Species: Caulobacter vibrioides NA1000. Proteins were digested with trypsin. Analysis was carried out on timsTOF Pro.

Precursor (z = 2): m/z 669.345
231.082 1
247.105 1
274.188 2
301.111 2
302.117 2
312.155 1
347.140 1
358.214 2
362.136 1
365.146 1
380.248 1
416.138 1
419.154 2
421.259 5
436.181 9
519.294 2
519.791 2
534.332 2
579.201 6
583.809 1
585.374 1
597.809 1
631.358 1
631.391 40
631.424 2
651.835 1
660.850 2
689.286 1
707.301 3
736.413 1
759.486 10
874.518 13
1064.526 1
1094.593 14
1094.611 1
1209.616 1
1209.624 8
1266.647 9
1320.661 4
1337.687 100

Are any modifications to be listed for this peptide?
No, none.

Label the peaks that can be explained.
274.188 -> y2, 301.111 -> b4, 358.214 -> int PIF, 380.248 -> y6 2+, 421.259 -> y3, 519.294 -> y8 2+, 519.791 -> y8 2+ isotope, 534.332 -> y4, 579.201 -> b6, 631.391 -> y5, 689.286 -> b7-H2O, 707.301 -> b7, 759.486 -> y6, 874.518 -> y7, 1094.593 -> y9, 1209.624 -> y10, 1266.647 -> y11, 1337.687 -> p

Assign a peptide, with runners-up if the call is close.
AGDGYDKPIFVR
Estimated confidence: 0.99
Other contenders: none

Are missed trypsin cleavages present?
Count: 0.

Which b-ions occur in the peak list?
b4, b6 and b7.

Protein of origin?
TolR protein (tolR, A0A0H3CEM6), residues 106 to 117.

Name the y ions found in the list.
y2, y3, y4, y5, y6, y7, y8, y9, y10 and y11.